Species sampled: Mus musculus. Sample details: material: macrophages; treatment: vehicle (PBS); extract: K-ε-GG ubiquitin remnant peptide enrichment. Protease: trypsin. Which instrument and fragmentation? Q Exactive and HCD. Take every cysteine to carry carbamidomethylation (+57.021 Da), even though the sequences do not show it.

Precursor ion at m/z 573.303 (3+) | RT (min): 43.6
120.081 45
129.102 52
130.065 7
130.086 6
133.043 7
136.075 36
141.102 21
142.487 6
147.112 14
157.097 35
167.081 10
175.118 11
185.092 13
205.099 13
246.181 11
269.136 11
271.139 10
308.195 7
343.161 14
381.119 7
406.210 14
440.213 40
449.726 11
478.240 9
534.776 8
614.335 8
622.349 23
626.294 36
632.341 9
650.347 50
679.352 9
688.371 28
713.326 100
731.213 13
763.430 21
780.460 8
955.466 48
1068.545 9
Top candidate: PSTGPPLIK[GG]SGYCVK
How sure: firm
Chemical formula: C76H124N20O23S; Monoisotopic mass: 1716.8869 Da; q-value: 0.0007; From protein: Pleckstrin homology domain-containing family A member 2 (Plekha2, Q9ERS5); Taxon: Mus musculus; Neutral mass: 1716.887 Da; Order not shown by the fragments: P1-S2, T3-G4, P6-L7, G11-Y12
Annotation: y1-H2O at 129.10; y1-NH3 at 130.09; C(cam) immonium at 133.04; Y immonium at 136.08; y1 at 147.11; a2 at 157.10; b2-H2O at 167.08; b2 at 185.09; y2 at 246.18; int(PPL) at 308.20; b4 at 343.16; int(GYC) at 381.12; y3 at 406.21; b5 at 440.21; y7++ at 478.24; y8++ at 534.78; a7 at 622.35; y5 at 626.29; b7-H2O at 632.34; b7 at 650.35; y11++ at 688.37; y6 at 713.33; b8 at 763.43; y7 at 955.47; y8 at 1068.55